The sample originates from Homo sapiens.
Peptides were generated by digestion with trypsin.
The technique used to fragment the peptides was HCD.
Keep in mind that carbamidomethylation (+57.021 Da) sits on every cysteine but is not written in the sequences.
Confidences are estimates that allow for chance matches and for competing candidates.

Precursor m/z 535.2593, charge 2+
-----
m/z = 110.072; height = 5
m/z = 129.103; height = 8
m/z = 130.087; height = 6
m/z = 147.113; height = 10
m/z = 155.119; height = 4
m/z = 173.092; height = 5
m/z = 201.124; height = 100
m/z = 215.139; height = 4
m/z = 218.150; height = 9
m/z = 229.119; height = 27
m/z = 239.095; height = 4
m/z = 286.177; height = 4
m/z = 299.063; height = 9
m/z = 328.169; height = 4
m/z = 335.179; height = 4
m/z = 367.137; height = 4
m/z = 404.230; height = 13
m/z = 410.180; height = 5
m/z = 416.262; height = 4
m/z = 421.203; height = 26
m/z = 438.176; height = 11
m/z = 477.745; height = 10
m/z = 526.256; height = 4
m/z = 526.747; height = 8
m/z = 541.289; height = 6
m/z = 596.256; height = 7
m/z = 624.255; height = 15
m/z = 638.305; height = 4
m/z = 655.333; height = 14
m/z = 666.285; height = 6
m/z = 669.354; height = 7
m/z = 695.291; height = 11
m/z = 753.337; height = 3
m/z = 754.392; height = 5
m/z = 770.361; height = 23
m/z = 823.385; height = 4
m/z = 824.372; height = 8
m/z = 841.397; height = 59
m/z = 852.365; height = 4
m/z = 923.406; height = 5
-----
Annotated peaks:
110.072  imm. H
129.103  y1-H2O
130.087  y1-NH3
147.113  y1
201.124  a2
218.150  y2
229.119  b2
328.169  y5++
367.137  int DNH
404.230  y3
421.203  y7++
438.176  int ADNH
477.745  y8++
526.256  precursor-H2O++
526.747  precursor-NH3++
541.289  y4
638.305  y5-NH3
655.333  y5
666.285  b6
753.337  y6-NH3
770.361  y6
823.385  y7-H2O
824.372  y7-NH3
841.397  y7
852.365  b7
923.406  b8
Proposed peptide: N(+0.98)LADNHWAK (99%)
Molecular formula: C47H68N14O15; Calculated mass: 1068.4989 Da; Precursor mass error: +4.8 ppm; Bonds covered: 8 of 8; Protein's organism: Homo sapiens; Measured neutral mass: 1068.504 Da; Order not fixed by the main ion series: none